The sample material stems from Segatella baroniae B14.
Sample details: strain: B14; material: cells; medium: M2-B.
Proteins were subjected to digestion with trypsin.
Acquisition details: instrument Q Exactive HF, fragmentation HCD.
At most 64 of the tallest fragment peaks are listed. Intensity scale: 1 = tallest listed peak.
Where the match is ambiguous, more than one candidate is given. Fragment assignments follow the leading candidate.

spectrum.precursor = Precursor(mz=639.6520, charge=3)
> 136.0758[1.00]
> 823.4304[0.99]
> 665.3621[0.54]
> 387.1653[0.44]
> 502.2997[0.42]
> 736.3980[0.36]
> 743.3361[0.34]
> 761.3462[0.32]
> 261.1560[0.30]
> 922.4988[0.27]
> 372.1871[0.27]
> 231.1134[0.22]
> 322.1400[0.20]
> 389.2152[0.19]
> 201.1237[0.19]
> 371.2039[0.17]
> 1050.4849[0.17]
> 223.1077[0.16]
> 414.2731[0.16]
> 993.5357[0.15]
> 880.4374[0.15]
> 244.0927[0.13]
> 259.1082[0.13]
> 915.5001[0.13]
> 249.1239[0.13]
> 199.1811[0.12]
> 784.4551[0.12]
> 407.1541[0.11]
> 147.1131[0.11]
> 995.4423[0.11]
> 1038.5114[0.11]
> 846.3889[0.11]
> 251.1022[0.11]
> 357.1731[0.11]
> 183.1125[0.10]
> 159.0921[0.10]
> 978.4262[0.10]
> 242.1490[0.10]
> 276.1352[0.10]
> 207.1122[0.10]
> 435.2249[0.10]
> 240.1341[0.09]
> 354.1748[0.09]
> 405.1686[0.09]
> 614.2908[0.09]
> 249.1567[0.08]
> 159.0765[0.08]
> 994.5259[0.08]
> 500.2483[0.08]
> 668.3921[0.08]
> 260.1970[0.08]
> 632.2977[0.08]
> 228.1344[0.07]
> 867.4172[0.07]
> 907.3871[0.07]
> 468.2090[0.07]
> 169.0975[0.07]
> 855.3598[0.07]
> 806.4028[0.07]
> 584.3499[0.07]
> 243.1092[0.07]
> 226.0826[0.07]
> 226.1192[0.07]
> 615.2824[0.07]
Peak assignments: 147.1131 -> y(1) +K | 261.1560 -> y(2) +N | 389.2152 -> y(3) +Q | 502.2997 -> y(4) +L | 665.3621 -> y(5) +Y | 736.3980 -> y(6) +A | 823.4304 -> y(7) +S | 922.4988 -> y(8) +V | 993.5357 -> y(9) +A | 632.2977 -> b(5) | 761.3462 -> b(6) +E | 995.4423 -> b(8) +YA | 371.2039 -> y(3)-H2O | 372.1871 -> y(3)-NH3 | 806.4028 -> y(7)-NH3 | 259.1082 -> b(2)-H2O | 387.1653 -> b(3)-H2O | 500.2483 -> b(4)-H2O | 614.2908 -> b(5)-H2O | 615.2824 -> b(5)-NH3 | 743.3361 -> b(6)-H2O | 907.3871 -> b(7)-NH3 | 978.4262 -> b(8)-NH3 | 249.1239 -> a(2) | 159.0765 -> SA internal | 226.0826 -> NE-H2O internal | 228.1344 -> LN internal | 242.1490 -> QL internal | 243.1092 -> QN internal | 244.0927 -> NE internal | 276.1352 -> FQ internal | 322.1400 -> SAY internal | 407.1541 -> NEY internal | 435.2249 -> SAYL internal | 136.0758 -> imm(Y)
Matches:
* EFQLNEYAVSAYLQNK - confident
Mods: none
Elemental formula: C87H129N21O28
Bond coverage: 11 of 15
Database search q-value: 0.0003
From protein: TPR domain protein (PBR_1107, D8E017)
Protein positions: 188-203
Protein's organism: Segatella baroniae
Observed mass: 1915.934 Da
Stretches of unproven order: E1-N5